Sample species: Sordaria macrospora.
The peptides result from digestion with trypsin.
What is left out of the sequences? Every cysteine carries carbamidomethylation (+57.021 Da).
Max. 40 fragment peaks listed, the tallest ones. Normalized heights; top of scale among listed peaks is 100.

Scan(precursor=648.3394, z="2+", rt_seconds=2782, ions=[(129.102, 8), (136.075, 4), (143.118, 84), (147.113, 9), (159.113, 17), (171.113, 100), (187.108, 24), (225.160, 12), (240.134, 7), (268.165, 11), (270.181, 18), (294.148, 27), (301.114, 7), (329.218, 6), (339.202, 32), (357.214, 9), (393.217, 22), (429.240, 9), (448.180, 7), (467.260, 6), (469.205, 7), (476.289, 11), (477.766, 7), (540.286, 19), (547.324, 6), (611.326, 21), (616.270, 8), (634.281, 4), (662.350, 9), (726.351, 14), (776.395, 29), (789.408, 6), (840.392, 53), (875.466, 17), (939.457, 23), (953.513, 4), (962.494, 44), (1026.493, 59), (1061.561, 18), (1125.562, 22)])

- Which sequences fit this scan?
  AVVSVNDAFVM(ox)K (99%)

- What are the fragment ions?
  - y1-H2O, 129.102
- a2, 143.118
- y1, 147.113
- int(VS-CO), 159.113
- b2, 171.113
- int(VS), 187.108
- b3, 270.181
- y2, 294.148
- int(NDA), 301.114
- a4, 329.218
- b4-H2O, 339.202
- b4, 357.214
- y3, 393.217
- int(NDAF), 448.180
- y4-CH4SO, 476.289
- y4, 540.286
- y5-CH4SO, 547.324
- y5, 611.326
- y6-CH4SO, 662.350
- y6, 726.351
- y7-CH4SO, 776.395
- y7, 840.392
- y8-CH4SO, 875.466
- y8, 939.457
- y9-CH4SO, 962.494
- y9, 1026.493
- y10-CH4SO, 1061.561
- y10, 1125.562

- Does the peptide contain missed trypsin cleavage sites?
  No missed cleavages.